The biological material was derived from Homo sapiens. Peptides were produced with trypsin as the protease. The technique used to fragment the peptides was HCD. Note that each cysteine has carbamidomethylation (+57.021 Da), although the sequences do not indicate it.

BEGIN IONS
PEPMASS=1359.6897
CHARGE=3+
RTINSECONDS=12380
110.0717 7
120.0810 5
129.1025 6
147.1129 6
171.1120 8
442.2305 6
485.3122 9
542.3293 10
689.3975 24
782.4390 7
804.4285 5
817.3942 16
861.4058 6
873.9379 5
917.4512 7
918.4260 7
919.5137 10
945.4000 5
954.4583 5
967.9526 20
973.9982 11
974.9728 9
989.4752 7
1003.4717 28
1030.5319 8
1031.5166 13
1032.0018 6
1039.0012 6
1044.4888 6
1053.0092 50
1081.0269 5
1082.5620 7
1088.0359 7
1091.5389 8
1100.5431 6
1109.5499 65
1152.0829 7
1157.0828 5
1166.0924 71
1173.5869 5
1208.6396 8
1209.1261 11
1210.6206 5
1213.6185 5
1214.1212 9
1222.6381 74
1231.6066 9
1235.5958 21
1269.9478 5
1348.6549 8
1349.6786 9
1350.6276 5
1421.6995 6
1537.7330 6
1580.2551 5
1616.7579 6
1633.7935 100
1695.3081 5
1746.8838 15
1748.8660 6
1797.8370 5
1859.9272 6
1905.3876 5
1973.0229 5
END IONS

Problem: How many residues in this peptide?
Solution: Length: 39 residues.

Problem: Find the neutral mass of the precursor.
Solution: Neutral mass = 3 × (m/z − 1.00728) = 4076.047 Da.

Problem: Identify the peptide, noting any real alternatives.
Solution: VAVN(deam)GVQLHYQQTGEGDHAVLLLPGMLGSGETDFGPQLK (98%)

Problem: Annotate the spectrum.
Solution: immonium H = 110.07; immonium F = 120.08; y1-H2O = 129.10; y1 = 147.11; b2 = 171.11; b5 = 442.23; y4 = 485.31; y5 = 542.33; y6 = 689.40; b8 = 782.44; y7 = 804.43; y16^2 = 817.39; y17^2 = 873.94; b9 = 919.51; b18^2 = 967.95; b19^2 = 1003.47; b20-NH3^2 = 1044.49; b20^2 = 1053.01; b10 = 1082.56; y10 = 1091.54; b21-H2O^2 = 1100.54; b21^2 = 1109.55; b22-H2O^2 = 1157.08; b22^2 = 1166.09; b11 = 1210.62; b23-H2O^2 = 1213.62; b23-NH3^2 = 1214.12; b23^2 = 1222.64; y12 = 1235.60; y13 = 1348.65; b13-H2O = 1421.70; y16-NH3 = 1616.76; y16 = 1633.79; y17 = 1746.88; b17 = 1797.84; y18 = 1859.93; y19 = 1973.02

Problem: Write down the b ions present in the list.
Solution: b2, b5, b8, b9, b10, b11, b17, b18, b19, b20, b21, b22 and b23.